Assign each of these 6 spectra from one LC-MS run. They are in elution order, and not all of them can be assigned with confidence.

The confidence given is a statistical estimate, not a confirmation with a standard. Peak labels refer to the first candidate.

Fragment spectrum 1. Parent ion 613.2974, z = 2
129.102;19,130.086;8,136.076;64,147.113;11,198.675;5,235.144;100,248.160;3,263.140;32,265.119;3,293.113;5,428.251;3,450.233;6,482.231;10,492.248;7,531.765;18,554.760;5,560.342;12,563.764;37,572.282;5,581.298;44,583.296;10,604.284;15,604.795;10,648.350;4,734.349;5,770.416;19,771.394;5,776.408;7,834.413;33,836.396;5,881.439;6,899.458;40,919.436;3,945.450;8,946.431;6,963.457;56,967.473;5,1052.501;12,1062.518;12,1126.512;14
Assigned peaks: 235.144 [a2]; 136.076 [imm Y]; 963.457 [y8]; 581.298 [precursor-CH4SO++]; 899.458 [y8-CH4SO]; 563.764 [y9++]; 834.413 [y7]; 263.140 [b2]; 129.102 [y1-H2O]; 770.416 [y7-CH4SO]; 531.765 [y9-CH4SO++]; 1126.512 [y9]; 1062.518 [y9-CH4SO]; 147.113 [y1]; 482.231 [y8++]; 945.450 [y8-H2O]; 130.086 [y1-NH3]; 492.248 [y4]; 946.431 [y8-NH3]; 450.233 [y8-CH4SO++]; 554.760 [y9-H2O++]; 734.349 [b6]; 293.113 [internal YE]; 648.350 [y5]; 428.251 [y4-CH4SO]; 248.160 [y2]; 265.119 [internal YE-CO]
Call: VYEGERPM[+15.9949]TK [98%]
Mods: oxidation on M8
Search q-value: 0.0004

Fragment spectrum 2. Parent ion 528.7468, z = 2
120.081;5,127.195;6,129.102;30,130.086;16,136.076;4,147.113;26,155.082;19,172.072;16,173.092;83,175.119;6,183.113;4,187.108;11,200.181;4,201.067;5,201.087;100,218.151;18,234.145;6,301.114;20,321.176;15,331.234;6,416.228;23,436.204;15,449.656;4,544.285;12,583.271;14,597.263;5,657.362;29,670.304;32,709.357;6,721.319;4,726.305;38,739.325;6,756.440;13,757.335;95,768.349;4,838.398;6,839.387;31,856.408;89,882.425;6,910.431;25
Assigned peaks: 201.087 [b2]; 757.335 [y7]; 856.408 [y8]; 173.092 [a2]; 670.304 [y6]; 839.387 [y8-NH3]; 129.102 [y1-H2O]; 147.113 [y1]; 130.086 [y1-NH3]; 321.176 [y3]; 436.204 [y4]; 583.271 [y5]; 187.108 [internal VS]; 739.325 [y7-H2O]; 234.145 [y2]; 838.398 [y8-H2O]; 120.081 [imm F]
Call: AEVSSFDSSK [99%]
Mods: none
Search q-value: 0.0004

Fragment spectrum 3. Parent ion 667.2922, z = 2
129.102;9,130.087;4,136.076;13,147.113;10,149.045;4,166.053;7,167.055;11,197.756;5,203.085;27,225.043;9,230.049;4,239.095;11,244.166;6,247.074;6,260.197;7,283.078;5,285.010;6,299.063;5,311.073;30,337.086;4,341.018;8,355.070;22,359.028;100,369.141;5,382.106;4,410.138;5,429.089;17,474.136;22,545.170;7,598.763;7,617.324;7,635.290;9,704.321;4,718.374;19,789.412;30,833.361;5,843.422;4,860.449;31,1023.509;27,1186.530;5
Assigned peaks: 860.449 [y8]; 311.073 [b2]; 789.412 [y7]; 1023.509 [y9]; 474.136 [b3]; 718.374 [y6]; 136.076 [imm Y]; 147.113 [y1]; 635.290 [precursor-CH4SO++]; 129.102 [y1-H2O]; 617.324 [y5]; 545.170 [b4]; 260.197 [y2]; 247.074 [b2-CH4SO]; 283.078 [a2]; 410.138 [b3-CH4SO]; 1186.530 [y10]; 130.087 [y1-NH3]; 843.422 [y8-NH3]
Call: M[+15.9949]M[+31.9898]YAATNNELK [90%]
Mods: oxidation on M1 and dioxidation on M2
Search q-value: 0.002

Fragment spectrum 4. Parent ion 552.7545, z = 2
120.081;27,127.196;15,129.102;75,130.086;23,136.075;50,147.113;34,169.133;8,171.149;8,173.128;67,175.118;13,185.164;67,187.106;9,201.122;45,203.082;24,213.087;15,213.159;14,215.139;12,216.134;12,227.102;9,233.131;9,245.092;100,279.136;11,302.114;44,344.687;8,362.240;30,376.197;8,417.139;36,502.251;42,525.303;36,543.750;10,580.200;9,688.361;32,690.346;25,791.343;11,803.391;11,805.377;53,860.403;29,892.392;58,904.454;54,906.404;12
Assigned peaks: 245.092 [b2]; 129.102 [y1-H2O]; 136.075 [imm Y]; 302.114 [b3]; 525.303 [y4]; 417.139 [b4]; 147.113 [y1]; 688.361 [y5]; 362.240 [y3]; 120.081 [imm F]; 130.086 [y1-NH3]; 216.134 [internal SK]; 803.391 [y6]; 543.750 [precursor-H2O++]; 580.200 [b5]; 344.687 [y5++]
Call: FN[-17.0265]GDYYSKK [75%]

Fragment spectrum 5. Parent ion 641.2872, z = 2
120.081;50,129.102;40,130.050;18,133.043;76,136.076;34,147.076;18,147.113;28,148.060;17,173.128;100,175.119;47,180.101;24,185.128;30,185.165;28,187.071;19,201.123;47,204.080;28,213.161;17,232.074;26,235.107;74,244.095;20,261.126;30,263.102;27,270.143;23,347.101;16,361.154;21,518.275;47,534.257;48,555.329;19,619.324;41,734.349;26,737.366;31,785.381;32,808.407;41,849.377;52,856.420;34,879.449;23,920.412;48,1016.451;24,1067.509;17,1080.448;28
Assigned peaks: 173.128 [a2]; 133.043 [imm C(cam)]; 849.377 [y7]; 920.412 [y8]; 518.275 [y4]; 201.123 [b2]; 175.119 [y1]; 619.324 [y5]; 856.420 [y8-CH4SO]; 785.381 [y7-CH4SO]; 1080.448 [y9]; 734.349 [y6]; 1016.451 [y9-CH4SO]; 361.154 [b3]; 347.101 [internal C[+57.0215]AD]
Call: SLC[+57.0215]ADDTPM[+15.9949]VR with an M+1 precursor [95%]
Mods: carbamidomethylation on C3 and oxidation on M9
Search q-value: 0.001

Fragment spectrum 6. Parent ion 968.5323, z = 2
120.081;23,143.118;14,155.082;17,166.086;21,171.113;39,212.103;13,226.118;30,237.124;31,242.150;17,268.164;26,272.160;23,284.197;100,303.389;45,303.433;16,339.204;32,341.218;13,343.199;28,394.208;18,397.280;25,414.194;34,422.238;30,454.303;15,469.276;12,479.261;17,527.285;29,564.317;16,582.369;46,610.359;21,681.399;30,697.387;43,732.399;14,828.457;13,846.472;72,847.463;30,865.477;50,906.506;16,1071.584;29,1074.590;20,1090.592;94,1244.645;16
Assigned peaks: 284.197 [b3]; 1090.592 [b11]; 846.472 [y9]; 865.477 [b9]; 697.387 [b7]; 171.113 [b2]; 339.204 [internal PGLA]; 237.124 [y2]; 847.463 [b9-H2O]; 226.118 [internal PQ]; 1071.584 [y11]; 343.199 [internal GLAT]; 268.164 [internal PGL]; 397.280 [b4]; 272.160 [internal TGL]; 120.081 [imm F]; 166.086 [y1]; 394.208 [internal PAPQ]; 242.150 [internal GLA]; 155.082 [internal PG]; 564.317 [internal PQPGLA]; 454.303 [b5]; 143.118 [a2]; 828.457 [y9-H2O]
Call: AVILGQDPAPQPGLATGLAF [99%]
Mods: none
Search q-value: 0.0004

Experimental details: The sample was digested using trypsin. Fragment ions were generated by HCD.